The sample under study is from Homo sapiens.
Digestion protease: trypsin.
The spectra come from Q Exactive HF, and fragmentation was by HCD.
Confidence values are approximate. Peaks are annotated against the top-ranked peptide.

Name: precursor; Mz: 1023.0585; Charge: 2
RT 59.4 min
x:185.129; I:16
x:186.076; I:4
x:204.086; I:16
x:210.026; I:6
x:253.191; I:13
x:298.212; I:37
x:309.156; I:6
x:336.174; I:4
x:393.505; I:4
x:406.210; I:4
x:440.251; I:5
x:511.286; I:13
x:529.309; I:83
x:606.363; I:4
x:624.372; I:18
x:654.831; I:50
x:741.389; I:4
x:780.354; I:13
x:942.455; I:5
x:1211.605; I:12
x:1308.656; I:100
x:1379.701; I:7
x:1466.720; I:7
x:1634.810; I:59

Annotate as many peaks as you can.
529.31: y5, 741.39: y7, 942.46: y9, 1211.61: y12, 1308.66: y13, 654.83: y13++, 1379.70: y14, 1466.72: y15, 1634.81: y17, 185.13: b2, 298.21: b3

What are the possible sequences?
LAILPASAPPATSNPDPAVSR
Chance of being right: 99%

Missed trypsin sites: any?
No missed sites.

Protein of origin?
Inter-alpha-trypsin inhibitor heavy chain H4 (ITIH4, Q14624), residues 690 to 710.

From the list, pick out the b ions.
b2 and b3.

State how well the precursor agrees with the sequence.
With a calculated m/z of 1023.0549, the error comes to +3.5 ppm.